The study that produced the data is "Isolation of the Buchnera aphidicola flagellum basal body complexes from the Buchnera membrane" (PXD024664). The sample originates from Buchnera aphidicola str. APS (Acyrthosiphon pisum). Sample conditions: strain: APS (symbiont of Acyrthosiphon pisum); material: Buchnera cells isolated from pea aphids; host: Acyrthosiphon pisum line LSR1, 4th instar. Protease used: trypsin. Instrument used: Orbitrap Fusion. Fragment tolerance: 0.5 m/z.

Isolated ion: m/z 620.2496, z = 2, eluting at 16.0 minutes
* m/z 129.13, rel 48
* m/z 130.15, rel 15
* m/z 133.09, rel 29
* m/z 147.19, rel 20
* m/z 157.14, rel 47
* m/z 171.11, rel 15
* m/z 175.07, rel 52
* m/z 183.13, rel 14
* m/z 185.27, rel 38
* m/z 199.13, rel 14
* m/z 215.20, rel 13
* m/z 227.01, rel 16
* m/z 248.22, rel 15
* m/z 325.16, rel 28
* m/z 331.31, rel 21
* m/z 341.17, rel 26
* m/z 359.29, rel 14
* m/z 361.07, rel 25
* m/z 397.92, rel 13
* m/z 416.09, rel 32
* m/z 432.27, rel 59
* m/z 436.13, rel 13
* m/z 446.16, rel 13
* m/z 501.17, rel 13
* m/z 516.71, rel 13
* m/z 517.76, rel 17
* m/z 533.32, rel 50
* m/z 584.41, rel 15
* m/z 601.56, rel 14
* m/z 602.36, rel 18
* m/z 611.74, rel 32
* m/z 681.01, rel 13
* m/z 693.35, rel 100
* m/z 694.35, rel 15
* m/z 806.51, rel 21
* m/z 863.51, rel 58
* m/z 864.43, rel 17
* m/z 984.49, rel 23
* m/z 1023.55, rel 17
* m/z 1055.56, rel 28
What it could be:
  ESC[Carbamidomethyl]GLC[Carbamidomethyl]TPC[Carbamidomethyl]R (near certain)
Mods: carbamidomethylation on C3, carbamidomethylation on C6 and carbamidomethylation on C9
Formula: C46H78N16O18S3
Calculated monoisotopic mass: 1238.4842 Da
Precursor mass error: +0.3 ppm
Explained intensity: 51%
Bond coverage: 7 of 9
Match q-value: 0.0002
Peak identities: y5 at 693.35, y3 at 432.27, y7 at 863.51, y1 at 175.07, y4 at 533.32, y1-H2O at 157.14, p-H2O(2+) at 611.74, b4-H2O at 416.09, y6 at 806.51, y8 at 1023.55, y7 iso1 at 864.43, y5 iso1 at 694.35, b2-H2O at 199.13, b3-H2O at 359.29